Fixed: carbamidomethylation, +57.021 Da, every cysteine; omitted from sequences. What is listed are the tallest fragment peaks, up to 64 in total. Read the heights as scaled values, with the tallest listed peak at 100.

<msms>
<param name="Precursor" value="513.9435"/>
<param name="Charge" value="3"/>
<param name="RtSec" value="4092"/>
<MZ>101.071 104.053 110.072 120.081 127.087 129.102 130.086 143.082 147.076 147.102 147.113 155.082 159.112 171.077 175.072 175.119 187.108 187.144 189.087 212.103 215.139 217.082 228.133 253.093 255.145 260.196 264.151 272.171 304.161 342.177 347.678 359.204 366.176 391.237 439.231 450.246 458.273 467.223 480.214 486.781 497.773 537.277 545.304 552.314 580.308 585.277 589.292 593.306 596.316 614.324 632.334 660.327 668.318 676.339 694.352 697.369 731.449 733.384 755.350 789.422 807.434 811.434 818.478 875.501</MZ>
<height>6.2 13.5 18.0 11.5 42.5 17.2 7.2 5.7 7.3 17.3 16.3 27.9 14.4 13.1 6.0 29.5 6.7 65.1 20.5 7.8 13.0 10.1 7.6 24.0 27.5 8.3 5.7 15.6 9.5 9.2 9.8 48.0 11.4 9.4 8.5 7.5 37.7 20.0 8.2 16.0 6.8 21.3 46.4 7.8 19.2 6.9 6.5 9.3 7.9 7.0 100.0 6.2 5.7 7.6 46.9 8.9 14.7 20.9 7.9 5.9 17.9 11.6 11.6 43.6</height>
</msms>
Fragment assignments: 175.119 -> y1 +R | 272.171 -> y2 +P | 359.204 -> y3 +S | 458.273 -> y4 +V | 545.304 -> y5 +S | 632.334 -> y6 +S | 733.384 -> y7 +T | 215.139 -> b2 +TL | 467.223 -> b4 +DH | 580.308 -> b5 +I | 694.352 -> b6 +N | 347.678 -> b6²⁺ | 807.434 -> b7 +L | 255.145 -> y2-NH3 | 342.177 -> y3-NH3 | 264.151 -> y5-H2O²⁺ | 614.324 -> y6-H2O | 676.339 -> b6-H2O | 789.422 -> b7-H2O | 187.144 -> a2 | 439.231 -> a4 | 552.314 -> a5 | 147.076 -> internal-SS-CO | 159.112 -> internal-SV-CO | 171.077 -> internal-TS-H2O | 175.072 -> internal-SS | 187.108 -> internal-SV | 189.087 -> internal-TS | 228.133 -> internal-IN | 253.093 -> internal-DH | 366.176 -> internal-LDH | 110.072 -> imm(H)
ID: TLDHINLTSSVSPR
Confidence in the match: 0.99
Could also be: none close
Modifications: none
Formula: C65H110N20O23
Monoisotopic mass: 1538.8053 Da
Protein: Uncharacterized protein (CHLRE_12g484900v5, A0A2K3D1R4)
Order not shown by the fragments: T1-L2, D3-H4

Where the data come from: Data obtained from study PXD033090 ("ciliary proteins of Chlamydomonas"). The sample was obtained from Chlamydomonas reinhardtii. The sample: strain: 21gr (CC-1690, mt+); genotype: wild type; material: cilia. Digest: trypsin. Peptides were fragmented with HCD and the spectra were recorded on Q Exactive HF.